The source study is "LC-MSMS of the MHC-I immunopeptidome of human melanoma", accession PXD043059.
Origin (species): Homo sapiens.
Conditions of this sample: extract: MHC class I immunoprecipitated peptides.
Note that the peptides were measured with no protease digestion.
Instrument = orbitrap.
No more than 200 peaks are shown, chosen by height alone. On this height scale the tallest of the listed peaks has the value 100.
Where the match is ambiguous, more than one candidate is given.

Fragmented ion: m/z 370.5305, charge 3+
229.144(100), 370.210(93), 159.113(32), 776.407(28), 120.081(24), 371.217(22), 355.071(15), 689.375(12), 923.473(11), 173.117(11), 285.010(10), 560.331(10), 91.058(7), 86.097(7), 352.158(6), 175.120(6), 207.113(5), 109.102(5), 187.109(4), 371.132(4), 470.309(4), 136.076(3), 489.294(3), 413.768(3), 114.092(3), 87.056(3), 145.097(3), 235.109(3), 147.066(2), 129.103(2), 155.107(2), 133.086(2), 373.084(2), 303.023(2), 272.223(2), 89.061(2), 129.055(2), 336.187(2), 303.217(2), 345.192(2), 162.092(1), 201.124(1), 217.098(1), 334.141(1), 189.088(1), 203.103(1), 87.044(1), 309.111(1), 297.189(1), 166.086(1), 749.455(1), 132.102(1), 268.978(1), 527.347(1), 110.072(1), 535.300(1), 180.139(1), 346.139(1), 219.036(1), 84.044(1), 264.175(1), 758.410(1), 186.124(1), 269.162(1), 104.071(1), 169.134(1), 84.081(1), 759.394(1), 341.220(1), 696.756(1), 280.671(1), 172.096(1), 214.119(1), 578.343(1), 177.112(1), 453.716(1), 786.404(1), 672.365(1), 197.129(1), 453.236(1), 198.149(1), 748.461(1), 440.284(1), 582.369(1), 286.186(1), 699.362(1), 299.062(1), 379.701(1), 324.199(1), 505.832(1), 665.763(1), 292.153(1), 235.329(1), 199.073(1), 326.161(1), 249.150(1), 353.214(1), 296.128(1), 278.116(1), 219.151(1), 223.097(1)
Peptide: SVFSEAWKR [0.99]
Mods: none; Calculated mass: 1108.5665 Da; Precursor error: +2.8 ppm; Intensity explained: 28%; Bonds covered: 7 of 8; Source protein: Ras-associated and pleckstrin homology domains-containing protein 1 (RAPH1, Q70E73); Location: 575-583; Protein's organism: Homo sapiens; Observed mass: 1108.570 Da
What each peak is: 84.044 = imm(E-H2O) | 84.081 = imm(K-NH3) | 120.081 = imm(F) | 159.113 = a2 | 175.120 = y1 | 187.109 = b2 | 280.671 = y4(2+) | 286.186 = y2-NH3 | 303.217 = y2 | 336.187 = y5-H2O(2+) | 345.192 = y5(2+) | 379.701 = y6-H2O(2+) | 453.236 = y7-H2O(2+) | 489.294 = y3 | 560.331 = y4 | 689.375 = y5 | 776.407 = y6 | 923.473 = y7